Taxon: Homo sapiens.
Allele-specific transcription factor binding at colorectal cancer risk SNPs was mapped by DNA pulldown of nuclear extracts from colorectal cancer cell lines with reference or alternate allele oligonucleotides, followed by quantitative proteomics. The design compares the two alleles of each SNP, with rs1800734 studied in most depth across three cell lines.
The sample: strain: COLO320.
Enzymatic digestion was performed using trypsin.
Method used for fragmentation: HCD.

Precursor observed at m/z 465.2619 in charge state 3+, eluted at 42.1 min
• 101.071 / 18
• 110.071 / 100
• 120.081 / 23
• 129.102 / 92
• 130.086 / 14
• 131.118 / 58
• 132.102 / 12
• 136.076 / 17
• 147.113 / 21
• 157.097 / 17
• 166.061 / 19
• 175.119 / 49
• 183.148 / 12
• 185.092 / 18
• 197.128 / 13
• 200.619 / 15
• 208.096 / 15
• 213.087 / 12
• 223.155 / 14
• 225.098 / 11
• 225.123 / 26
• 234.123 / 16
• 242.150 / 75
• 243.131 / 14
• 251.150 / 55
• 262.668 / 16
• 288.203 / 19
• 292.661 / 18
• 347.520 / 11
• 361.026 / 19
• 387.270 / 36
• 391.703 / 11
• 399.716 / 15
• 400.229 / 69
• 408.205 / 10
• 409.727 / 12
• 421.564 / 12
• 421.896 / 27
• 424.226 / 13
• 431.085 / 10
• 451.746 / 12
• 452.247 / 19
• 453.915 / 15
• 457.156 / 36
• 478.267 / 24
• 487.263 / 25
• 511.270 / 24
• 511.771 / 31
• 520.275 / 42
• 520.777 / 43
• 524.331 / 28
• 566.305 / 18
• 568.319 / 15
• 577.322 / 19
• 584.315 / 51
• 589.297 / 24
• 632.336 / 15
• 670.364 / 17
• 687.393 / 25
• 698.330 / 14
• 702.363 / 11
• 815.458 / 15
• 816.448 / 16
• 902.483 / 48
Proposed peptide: LQLHSQYHVIR (0.99)
Modifications: none
Elemental formula: C63H100N20O16
Calculated monoisotopic mass: 1392.7626 Da
Precursor error: +0.9 ppm
Bonds covered: 9 of 10
Taxon: Homo sapiens
Peak identities:
101.071 Imm-Q
110.071 Imm-H
136.076 Imm-Y
175.119 y1
225.123 b2-NH3
242.150 b2
262.668 y4++
288.203 y2
387.270 y3
399.716 y6-NH3++
451.746 y7++
511.270 y8-H2O++
511.771 y8-H2O++ isotope
520.275 y8++
520.777 y8++ isotope
524.331 y4
632.336 y10-NH3++
670.364 y5-NH3
687.393 y5
815.458 y6
902.483 y7